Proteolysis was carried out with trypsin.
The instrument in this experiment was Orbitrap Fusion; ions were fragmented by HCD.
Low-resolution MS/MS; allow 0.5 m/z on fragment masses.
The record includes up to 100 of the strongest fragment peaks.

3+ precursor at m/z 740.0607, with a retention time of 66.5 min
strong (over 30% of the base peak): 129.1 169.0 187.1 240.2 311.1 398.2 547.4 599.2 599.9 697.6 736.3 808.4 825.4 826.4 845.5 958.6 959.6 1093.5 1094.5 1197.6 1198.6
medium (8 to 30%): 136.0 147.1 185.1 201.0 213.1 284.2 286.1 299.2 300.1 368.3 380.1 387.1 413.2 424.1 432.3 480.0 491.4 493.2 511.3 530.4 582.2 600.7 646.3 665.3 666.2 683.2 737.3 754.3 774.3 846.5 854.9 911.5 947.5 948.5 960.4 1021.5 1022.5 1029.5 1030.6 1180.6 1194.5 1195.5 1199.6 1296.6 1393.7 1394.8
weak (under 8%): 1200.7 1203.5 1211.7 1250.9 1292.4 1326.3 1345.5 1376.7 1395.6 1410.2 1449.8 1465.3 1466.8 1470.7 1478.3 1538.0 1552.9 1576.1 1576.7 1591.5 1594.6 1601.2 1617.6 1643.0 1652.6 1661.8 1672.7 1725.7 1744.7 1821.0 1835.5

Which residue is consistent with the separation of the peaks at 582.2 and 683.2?
A difference of 101.0 is observed; it matches threonine (T), residue mass 101.0.

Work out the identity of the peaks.
- 147.1: y1
- 432.3: y3
- 547.4: y4
- 646.3: y5
- 774.3: y6
- 845.5: y7
- 958.6: y8
- 480.0: y8++
- 1029.5: y9
- 1197.6: y11
- 599.2: y11++
- 1296.6: y12
- 1393.7: y13
- 697.6: y13++
- 854.9: y17++
- 1821.0: y18
- 911.5: y18++
- 311.1: b2
- 398.2: b3
- 582.2: b5
- 683.2: b6
- 754.3: b7
- 825.4: b8
- 413.2: b8++
- 1021.5: b10
- 129.1: y1-H2O
- 530.4: y4-NH3
- 1180.6: y11-NH3
- 1376.7: y13-NH3
- 380.1: b3-H2O
- 493.2: b4-H2O
- 665.3: b6-H2O
- 736.3: b7-H2O
- 511.3: b4 or b10++
- 846.5: y7 isotope
- 959.6: y8 isotope
- 1198.6: y11 isotope
- 1394.8: y13 isotope

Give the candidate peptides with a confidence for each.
{"[Acetyl]-MHSLATAAPVPAALAQVDREK": "99%"}